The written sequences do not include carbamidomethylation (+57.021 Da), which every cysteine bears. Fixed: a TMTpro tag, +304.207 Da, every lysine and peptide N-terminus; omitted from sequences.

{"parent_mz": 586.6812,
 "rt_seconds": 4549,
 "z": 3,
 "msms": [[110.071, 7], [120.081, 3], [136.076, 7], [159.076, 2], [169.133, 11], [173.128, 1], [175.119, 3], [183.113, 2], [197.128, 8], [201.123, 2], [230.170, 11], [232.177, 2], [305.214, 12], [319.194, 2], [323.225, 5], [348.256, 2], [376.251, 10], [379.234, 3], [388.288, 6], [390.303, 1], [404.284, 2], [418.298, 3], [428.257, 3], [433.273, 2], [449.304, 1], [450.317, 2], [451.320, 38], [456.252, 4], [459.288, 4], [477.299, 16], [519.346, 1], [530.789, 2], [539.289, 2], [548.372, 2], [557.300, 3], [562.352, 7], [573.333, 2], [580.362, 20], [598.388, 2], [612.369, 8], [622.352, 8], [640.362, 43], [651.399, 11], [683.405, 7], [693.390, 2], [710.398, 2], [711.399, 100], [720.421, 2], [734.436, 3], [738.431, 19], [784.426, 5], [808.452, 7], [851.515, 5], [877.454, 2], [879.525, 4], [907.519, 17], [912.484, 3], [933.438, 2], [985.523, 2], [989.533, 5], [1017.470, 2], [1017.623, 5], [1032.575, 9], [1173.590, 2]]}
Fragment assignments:
y(1) +K 451.32
y(2) +E 580.36
y(3) +A 651.40
y(4) +S 738.43
y(5) +I 851.52
b(1) +A 376.25
b(2) +T 477.30
b(3) +Y 640.36
b(4) +A 711.40
b(5) +P 808.45
b(6) +V 907.52
y(2)-H2O 562.35
y(4)-H2O 720.42
b(2)-H2O 459.29
b(3)-H2O 622.35
b(4)-H2O 693.39
a(1) 348.26
a(2) 449.30
a(3) 612.37
a(4) 683.41
a(6) 879.53
internal-SA 159.08
internal-PV-CO 169.13
internal-IS-CO 173.13
internal-IS-H2O 183.11
internal-PV 197.13
internal-IS 201.12
imm. Y 136.08
whole tag 305.21
Ranked matches:
1. ATYAPVISAEK (prob. 99%)
PTMs: only the fixed ones | Formula: C68[13C]14H134N14[15N]4O23 | Calculated monoisotopic mass: 1757.0220 Da | Precursor mass error: -0.1 ppm | Bonds covered: 10 of 10 | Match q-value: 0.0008 | Observed mass: 1757.022 Da | Cleavage: one end was not made by the enzyme

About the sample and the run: The sample was taken from Mus musculus. Sample details: material: chondrocytes; extract: total protein (unenriched); fraction: 09. The sample was digested using trypsin. Acquisition instrument: Orbitrap Fusion Lumos.